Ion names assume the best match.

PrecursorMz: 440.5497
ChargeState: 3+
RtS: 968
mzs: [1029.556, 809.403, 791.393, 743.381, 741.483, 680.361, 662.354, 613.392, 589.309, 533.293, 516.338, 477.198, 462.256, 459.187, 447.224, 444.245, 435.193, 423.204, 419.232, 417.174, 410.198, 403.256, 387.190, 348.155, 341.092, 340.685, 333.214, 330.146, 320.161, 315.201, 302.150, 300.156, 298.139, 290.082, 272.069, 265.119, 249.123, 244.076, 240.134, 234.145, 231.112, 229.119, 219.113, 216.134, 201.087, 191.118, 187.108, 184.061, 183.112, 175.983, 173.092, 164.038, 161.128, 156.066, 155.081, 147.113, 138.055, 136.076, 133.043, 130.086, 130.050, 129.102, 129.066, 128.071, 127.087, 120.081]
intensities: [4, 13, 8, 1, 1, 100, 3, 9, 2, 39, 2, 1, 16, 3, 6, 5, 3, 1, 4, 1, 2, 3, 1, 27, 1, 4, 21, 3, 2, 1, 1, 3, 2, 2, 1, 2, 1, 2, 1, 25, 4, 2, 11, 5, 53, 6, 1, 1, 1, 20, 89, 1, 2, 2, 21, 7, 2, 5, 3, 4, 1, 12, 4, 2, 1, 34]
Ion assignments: [(147.113, "y1 +K"), (403.256, "y3 +LE[Methyl]"), (516.338, "y4 +L"), (613.392, "y5 +P"), (741.483, "y6 +K"), (290.082, "b2 +EC[Carbamidomethyl]"), (129.102, "y1-H2O"), (130.086, "y1-NH3"), (272.069, "b2-H2O"), (133.043, "Imm-C(cam)")]
Best hit: EC[Carbamidomethyl]C[Carbamidomethyl]EKPLLE[Methyl]K
Estimated probability: 40%
Also possible: something unlisted 60%

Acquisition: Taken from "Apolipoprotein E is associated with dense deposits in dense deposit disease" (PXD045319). The specimen is from Homo sapiens. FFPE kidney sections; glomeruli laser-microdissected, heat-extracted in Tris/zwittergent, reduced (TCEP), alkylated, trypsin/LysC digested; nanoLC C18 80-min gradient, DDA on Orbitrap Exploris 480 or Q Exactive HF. Recorded for this sample: material: laser-microdissected glomeruli (FFPE kidney biopsy). Proteolysis was carried out with trypsin.